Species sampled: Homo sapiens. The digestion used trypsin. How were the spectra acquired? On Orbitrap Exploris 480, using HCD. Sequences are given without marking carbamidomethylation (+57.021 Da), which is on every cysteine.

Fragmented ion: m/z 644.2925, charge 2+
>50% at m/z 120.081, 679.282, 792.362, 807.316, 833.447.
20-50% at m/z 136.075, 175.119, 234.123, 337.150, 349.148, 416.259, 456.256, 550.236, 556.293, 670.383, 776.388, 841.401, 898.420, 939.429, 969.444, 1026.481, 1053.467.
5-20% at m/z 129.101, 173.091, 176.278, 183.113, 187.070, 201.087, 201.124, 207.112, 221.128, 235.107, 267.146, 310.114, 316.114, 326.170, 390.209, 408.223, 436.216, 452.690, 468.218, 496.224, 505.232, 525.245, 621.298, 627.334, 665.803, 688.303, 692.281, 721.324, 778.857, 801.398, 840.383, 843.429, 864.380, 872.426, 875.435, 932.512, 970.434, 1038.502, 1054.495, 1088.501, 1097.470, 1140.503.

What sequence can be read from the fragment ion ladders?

For the precursor at m/z 644.2925 in charge state 2+, the neutral mass is 1286.570 Da.

For the y series, read from the C-terminus and start from water plus a proton (19.018):
y1 175.119: +156.101 = R
y3 390.209: +215.090 = a gap that could be N + T, or Q + S
y4 550.236: +160.027 = C(+57.02)
y5 679.282: +129.046 = E
y6 792.362: +113.080 = L/I
y7 939.429: +147.067 = F
y8 1053.467: +114.038 = N
y9 1140.503: +87.036 = S
Difference between MH+ and the last y ion: 147.07 = F

Start at 1.007 (a proton) and follow the b series from the N-terminus:
b2 235.107: +234.100 = a gap that could be A + Y, or F + S, or H + P
b3 349.148: +114.041 = N

Combined: FSNFLEC<gap 215.090>R. These steps give only the mass of each gap. L is written for L/I.

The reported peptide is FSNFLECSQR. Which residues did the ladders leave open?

SQ accounts for the 215.090 gap (calc. 215.091).
Peptide mass: 1286.571 Da (calculated).

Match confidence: confident, 99%
Fragment matches:
- 175.12: y1
- 390.21: y3
- 550.24: y4
- 679.28: y5
- 792.36: y6
- 939.43: y7
- 1053.47: y8
- 1140.50: y9
- 235.11: b2
- 349.15: b3
- 207.11: a2
- 120.08: Imm-F